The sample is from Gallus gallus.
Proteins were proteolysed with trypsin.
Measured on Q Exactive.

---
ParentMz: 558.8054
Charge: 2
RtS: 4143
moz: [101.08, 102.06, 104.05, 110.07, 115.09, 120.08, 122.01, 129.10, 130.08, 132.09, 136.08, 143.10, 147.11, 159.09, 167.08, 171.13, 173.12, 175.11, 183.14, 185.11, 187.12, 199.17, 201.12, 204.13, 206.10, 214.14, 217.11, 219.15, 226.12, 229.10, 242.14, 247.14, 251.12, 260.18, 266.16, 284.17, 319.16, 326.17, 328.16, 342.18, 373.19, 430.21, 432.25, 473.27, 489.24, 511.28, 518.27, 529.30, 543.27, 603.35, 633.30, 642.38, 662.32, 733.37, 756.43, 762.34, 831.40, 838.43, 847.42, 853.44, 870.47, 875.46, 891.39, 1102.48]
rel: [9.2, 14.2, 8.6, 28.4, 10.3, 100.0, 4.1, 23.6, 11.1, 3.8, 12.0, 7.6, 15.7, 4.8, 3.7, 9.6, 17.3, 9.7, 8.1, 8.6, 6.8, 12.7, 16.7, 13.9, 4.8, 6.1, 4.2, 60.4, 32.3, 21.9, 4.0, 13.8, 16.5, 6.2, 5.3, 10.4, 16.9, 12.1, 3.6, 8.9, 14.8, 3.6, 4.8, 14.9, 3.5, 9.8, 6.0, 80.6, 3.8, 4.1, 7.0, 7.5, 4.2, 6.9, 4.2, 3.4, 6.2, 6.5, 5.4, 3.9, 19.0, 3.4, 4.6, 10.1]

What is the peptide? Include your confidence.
{"FVNNIPLDGK": "very strong"}

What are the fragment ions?
immonium F = 120.08; y1 = 147.11; y2 = 204.13; a2 = 219.15; b2 = 247.14; y3 = 319.16; int. PLD = 326.17; int. VNN = 328.16; int. NNI = 342.18; y4 = 432.25; y5-H2O = 511.28; y5 = 529.30; y6 = 642.38; y7 = 756.43; y8-NH3 = 853.44; y8 = 870.47